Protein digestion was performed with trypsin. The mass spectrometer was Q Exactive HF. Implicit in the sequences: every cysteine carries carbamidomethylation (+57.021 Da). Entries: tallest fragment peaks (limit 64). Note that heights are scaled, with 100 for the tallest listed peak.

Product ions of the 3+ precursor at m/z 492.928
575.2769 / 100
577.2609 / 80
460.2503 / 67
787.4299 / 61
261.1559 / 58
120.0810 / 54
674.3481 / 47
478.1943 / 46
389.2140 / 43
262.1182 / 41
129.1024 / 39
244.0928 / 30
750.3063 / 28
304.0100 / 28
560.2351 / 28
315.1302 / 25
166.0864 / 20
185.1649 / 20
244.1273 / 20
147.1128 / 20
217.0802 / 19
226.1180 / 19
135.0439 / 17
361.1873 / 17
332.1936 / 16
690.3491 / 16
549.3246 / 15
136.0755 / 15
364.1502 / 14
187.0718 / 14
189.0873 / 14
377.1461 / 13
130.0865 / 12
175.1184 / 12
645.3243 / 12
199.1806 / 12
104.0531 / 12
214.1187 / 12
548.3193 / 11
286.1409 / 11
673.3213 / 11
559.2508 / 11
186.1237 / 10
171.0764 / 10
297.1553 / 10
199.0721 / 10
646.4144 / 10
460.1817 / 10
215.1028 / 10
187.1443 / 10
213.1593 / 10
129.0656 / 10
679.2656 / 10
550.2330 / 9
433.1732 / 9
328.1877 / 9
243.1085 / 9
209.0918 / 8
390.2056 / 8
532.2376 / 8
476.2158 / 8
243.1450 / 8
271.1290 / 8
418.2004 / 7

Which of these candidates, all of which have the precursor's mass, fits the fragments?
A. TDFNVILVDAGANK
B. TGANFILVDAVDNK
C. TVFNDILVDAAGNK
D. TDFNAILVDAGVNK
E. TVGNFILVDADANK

Choice A (TDFNVILVDAGANK). b and y ion matches: 13 for A, 2 for B, 9 for C, 5 for D and 3 for E.

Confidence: confident, 99%
Assignments: 120.0810: immonium F | 129.0656: int AG | 129.1024: y1-H2O | 130.0865: y1-NH3 | 147.1128: y1 | 185.1649: int VI-CO | 186.1237: int NV-CO | 187.0718: int DA | 189.0873: a2 | 199.0721: b2-H2O | 213.1593: int VI | 214.1187: int NV | 215.1028: int VD | 217.0802: b2 | 243.1085: int GAN | 243.1450: y2-H2O | 244.0928: int DAG | 244.1273: y2-NH3 | 261.1559: y2 | 262.1182: int FN | 286.1409: int VDA | 315.1302: int DAGA | 328.1877: int LVD | 332.1936: y3 | 361.1873: int FNV | 364.1502: b3 | 377.1461: int DFN | 389.2140: y4 | 460.1817: b4-H2O | 460.2503: y5 | 476.2158: int DFNV | 478.1943: b4 | 548.3193: y11-H2O++ | 559.2508: b5-H2O | 560.2351: b5-NH3 | 575.2769: y6 | 577.2609: b5 | 673.3213: b6-NH3 | 674.3481: y7 | 690.3491: b6 | 787.4299: y8